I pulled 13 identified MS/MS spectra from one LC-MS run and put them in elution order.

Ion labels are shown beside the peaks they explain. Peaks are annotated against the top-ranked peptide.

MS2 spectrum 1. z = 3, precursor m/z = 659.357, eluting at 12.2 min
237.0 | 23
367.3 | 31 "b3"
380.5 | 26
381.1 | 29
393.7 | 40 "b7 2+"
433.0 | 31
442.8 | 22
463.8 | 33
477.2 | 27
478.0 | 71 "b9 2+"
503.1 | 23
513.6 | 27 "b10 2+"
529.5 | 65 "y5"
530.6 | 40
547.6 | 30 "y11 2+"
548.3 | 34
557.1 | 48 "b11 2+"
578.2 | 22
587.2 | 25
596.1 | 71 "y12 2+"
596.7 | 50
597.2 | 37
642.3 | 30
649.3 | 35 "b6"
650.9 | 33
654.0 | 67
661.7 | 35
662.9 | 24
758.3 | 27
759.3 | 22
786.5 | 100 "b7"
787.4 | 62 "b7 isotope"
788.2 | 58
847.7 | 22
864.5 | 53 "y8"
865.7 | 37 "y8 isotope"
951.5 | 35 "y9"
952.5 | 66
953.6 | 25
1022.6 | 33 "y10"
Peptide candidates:
1. PIRPGQHPAASPTHPGTVR: 99%
Organism: Mus musculus

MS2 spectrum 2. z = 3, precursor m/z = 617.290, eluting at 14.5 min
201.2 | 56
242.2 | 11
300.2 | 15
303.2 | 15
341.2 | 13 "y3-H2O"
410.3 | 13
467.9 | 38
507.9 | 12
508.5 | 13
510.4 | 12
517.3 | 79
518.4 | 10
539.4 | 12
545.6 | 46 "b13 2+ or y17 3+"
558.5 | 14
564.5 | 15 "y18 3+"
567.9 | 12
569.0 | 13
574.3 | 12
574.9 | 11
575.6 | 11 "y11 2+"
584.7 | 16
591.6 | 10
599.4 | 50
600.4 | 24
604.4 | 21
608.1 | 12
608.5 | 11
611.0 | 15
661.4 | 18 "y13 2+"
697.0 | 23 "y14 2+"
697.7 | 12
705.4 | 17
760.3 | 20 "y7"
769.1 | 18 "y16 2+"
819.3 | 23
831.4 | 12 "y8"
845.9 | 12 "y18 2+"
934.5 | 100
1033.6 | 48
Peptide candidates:
1. GTGPGSATAC(+57.02)GTASSARPDK picked at isotope +1: 90%
Organism: Mus musculus

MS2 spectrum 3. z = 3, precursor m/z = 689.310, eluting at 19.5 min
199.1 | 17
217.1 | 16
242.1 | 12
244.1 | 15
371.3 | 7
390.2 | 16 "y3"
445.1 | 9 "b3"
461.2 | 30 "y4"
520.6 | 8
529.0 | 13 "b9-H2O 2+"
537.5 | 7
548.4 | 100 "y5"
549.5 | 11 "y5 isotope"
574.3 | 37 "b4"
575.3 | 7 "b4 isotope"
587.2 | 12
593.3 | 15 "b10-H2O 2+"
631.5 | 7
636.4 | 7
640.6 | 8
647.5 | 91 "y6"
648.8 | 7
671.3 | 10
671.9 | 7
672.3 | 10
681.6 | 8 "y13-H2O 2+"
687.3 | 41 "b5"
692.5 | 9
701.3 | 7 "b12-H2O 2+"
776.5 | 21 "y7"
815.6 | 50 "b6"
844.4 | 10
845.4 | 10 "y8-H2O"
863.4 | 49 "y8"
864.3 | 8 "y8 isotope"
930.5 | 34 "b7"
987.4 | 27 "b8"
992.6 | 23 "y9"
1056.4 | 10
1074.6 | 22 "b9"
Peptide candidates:
1. RC(+57.02)QEIQN(+0.98)GSESEVSASQR: 95%
Organism: Mus musculus

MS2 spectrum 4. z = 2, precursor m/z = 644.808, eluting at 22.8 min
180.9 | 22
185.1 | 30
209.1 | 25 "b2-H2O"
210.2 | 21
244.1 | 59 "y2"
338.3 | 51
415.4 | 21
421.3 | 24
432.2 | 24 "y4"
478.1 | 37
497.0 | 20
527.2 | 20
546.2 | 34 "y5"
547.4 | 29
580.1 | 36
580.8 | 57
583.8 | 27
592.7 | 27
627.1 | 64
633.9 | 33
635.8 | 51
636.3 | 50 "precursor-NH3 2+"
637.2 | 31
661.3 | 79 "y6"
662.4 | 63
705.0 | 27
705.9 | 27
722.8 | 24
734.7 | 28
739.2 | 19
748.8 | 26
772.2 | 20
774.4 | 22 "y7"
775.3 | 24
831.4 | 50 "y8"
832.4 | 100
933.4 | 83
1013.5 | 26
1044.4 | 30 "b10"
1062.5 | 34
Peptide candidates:
1. EPETGLDNTSPK picked at isotope +1: 99%
Organism: Mus musculus

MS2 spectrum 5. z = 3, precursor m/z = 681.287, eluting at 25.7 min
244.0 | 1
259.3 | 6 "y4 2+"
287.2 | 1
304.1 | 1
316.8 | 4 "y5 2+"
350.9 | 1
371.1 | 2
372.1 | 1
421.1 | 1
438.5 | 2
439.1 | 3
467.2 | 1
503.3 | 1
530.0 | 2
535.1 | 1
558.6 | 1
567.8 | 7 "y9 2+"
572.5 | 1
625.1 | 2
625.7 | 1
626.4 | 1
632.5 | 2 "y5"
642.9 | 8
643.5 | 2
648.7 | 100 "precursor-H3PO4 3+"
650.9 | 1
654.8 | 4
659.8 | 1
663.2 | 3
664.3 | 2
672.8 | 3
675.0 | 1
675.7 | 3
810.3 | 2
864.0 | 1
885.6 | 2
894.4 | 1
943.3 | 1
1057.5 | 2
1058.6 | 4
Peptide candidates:
1. RQLLDS(+79.97)DEEEDDEGRR: 98%
Organism: Mus musculus

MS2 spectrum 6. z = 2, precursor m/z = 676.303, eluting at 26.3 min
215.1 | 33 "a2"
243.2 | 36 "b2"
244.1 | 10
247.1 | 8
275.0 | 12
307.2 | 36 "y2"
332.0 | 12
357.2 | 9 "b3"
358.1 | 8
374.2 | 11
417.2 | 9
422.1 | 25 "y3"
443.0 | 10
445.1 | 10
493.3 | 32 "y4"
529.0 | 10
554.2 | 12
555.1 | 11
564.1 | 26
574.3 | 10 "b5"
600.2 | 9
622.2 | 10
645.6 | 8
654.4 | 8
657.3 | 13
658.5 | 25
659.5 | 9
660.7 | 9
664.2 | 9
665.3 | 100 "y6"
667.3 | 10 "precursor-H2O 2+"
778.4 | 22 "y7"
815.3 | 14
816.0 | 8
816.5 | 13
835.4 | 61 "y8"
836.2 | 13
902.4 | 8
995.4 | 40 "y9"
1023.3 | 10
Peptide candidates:
1. LENC(+57.02)GITAAN(+0.98)C(+57.02)K: 99%
Organism: Mus musculus

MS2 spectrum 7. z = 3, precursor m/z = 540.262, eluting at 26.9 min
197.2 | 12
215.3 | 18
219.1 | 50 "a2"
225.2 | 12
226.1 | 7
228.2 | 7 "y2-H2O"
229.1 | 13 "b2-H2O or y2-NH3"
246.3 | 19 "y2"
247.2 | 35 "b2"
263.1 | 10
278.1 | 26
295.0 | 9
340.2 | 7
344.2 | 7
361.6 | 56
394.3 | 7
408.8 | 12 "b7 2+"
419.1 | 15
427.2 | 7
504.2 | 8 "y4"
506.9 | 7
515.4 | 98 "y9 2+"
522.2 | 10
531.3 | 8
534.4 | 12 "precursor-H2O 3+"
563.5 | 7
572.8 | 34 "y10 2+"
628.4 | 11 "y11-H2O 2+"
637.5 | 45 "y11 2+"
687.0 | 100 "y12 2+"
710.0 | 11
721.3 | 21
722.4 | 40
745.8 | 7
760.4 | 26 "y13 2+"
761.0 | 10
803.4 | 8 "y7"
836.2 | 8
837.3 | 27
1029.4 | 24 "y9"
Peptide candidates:
1. VFVEDPEGNKEEAR: 99%
Organism: Mus musculus
Specificity: one end was not made by the enzyme

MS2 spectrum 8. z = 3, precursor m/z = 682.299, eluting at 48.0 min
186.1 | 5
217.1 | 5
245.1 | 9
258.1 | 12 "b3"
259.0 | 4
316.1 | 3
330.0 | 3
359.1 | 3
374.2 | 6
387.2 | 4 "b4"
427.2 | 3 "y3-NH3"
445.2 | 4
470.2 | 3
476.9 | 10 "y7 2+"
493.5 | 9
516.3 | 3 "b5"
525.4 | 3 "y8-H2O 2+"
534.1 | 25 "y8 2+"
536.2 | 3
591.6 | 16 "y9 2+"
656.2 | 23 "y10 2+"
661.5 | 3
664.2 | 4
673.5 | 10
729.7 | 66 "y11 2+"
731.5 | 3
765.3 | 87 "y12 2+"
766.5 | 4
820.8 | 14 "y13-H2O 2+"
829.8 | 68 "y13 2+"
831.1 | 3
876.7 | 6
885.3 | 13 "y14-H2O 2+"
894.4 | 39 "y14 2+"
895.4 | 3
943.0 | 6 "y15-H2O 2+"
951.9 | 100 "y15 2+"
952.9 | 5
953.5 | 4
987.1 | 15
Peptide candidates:
1. AADEEAFEDN(+0.98)SEEYIRR: 90%
Organism: Mus musculus

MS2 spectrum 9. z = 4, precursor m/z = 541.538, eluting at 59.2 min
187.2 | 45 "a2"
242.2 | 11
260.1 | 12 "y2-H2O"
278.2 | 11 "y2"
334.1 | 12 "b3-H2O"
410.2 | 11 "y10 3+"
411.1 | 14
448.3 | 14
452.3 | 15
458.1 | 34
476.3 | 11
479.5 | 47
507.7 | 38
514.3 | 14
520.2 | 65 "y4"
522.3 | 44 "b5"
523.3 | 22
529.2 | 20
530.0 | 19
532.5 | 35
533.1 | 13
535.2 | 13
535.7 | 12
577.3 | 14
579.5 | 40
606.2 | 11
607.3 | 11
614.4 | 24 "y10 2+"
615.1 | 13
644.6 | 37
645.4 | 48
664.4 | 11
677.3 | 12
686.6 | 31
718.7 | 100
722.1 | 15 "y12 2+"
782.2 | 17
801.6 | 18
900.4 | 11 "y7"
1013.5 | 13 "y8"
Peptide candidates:
1. TIHGIPTSQTLLQDHLEMK picked at isotope +1: 90%
Organism: Mus musculus

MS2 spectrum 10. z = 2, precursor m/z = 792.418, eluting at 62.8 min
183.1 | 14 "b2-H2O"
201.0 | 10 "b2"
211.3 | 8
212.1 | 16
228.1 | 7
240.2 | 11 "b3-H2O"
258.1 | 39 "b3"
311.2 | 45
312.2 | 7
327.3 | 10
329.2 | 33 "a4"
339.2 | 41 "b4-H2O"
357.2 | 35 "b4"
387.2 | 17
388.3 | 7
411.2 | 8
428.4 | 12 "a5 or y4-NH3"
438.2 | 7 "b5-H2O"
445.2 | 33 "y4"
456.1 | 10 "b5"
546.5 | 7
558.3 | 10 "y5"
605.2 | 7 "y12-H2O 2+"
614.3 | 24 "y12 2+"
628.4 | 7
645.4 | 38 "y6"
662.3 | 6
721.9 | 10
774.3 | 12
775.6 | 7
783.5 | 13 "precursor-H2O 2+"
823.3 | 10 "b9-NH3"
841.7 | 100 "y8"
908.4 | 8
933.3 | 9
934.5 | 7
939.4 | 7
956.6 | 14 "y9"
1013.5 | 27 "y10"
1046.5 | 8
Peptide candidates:
1. EAGVVN(+0.98)GDPVSLGIQK: 98%

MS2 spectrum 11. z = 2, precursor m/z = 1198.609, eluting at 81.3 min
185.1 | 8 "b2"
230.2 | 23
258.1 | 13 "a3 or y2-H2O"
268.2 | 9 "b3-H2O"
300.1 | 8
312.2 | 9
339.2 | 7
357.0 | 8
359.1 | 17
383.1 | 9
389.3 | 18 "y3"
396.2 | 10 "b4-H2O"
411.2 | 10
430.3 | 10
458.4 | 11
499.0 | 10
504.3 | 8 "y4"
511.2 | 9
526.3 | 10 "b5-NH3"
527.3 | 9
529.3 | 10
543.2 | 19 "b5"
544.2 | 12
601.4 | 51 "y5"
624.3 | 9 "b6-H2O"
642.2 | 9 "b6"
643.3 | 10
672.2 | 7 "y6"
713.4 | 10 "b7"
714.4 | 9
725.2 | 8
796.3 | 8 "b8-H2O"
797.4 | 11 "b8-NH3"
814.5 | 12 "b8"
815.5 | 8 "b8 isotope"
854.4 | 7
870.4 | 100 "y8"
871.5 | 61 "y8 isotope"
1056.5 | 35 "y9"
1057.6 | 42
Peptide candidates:
1. ALTQEVATPDSQVWPTAPDITR: 99%
Organism: Mus musculus
Specificity: one end was not made by the enzyme

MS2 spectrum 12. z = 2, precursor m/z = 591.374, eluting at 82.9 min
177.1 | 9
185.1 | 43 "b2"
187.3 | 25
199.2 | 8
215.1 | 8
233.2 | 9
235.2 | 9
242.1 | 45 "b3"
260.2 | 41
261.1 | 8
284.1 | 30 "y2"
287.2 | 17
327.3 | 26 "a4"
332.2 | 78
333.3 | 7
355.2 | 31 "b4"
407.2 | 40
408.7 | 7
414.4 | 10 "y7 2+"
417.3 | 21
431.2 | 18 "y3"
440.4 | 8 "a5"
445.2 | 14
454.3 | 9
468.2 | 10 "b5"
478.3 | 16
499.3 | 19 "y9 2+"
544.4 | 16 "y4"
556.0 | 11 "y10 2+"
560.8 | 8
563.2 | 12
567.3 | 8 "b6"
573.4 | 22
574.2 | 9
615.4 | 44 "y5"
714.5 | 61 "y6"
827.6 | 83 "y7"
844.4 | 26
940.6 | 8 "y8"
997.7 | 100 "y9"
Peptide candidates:
1. AIGLLVAIFHK: 99%
Organism: Mus musculus
Specificity: one end was not made by the enzyme

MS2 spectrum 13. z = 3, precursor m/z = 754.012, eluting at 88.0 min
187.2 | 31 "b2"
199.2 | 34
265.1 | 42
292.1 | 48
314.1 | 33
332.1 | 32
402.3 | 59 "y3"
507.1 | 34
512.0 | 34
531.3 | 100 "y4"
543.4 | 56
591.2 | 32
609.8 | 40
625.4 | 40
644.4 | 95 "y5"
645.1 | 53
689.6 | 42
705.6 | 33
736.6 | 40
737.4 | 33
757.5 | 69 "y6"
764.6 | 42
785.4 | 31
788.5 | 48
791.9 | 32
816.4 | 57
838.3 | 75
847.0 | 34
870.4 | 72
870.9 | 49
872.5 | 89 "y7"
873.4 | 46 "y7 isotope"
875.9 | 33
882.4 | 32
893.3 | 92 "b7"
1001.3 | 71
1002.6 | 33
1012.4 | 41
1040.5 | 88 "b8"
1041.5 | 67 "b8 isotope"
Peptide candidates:
1. ADREYEEFMSEDLLENIR picked at isotope +1: 99%
Organism: Mus musculus

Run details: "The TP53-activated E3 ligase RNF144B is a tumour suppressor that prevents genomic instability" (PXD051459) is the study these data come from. The sample originates from Mus musculus. Experimental condition: material: oncogene-expressing (E1A, HRas G12V) mouse embryonic fibroblasts; genotype: Rnf144b knockdown (shRNA); medium: DMEM with 10% FBS. Protein digestion was performed with trypsin. Setup: Orbitrap Eclipse, HCD. Fragments were measured at unit resolution, so match them within 0.5 m/z.